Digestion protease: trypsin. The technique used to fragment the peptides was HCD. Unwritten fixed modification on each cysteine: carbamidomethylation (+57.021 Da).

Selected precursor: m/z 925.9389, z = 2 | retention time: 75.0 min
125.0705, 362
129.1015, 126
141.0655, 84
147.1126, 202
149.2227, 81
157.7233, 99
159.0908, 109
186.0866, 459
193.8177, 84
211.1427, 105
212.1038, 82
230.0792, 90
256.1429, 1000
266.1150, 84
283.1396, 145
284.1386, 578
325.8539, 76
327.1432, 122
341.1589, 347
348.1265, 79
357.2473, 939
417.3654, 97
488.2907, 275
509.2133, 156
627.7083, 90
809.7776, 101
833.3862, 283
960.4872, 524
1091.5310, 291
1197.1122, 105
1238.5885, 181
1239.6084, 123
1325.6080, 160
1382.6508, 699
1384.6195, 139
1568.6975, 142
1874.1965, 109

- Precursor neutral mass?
  1849.863 Da [(m/z − 1.00728) × 2].

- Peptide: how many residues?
  Residue count: 16.

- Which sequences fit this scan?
  1. ANPWGSFMGTWQMPLK [0.99]

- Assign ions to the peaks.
  y1	147.1126
y3	357.2473
y4	488.2907
y8	960.4872
y9	1091.5310
y10	1238.5885
y11	1325.6080
y12	1382.6508
y14(2+)	833.3862
b2	186.0866
b3	283.1396
y1-H2O	129.1015
b3-NH3	266.1150
b5-NH3	509.2133
internal PL	211.1427
internal NP	212.1038
internal PW-CO	256.1429
internal PW	284.1386
internal PWG	341.1589
imm W	159.0908

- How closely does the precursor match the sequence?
  Expected m/z 925.9395; deviation -0.6 ppm.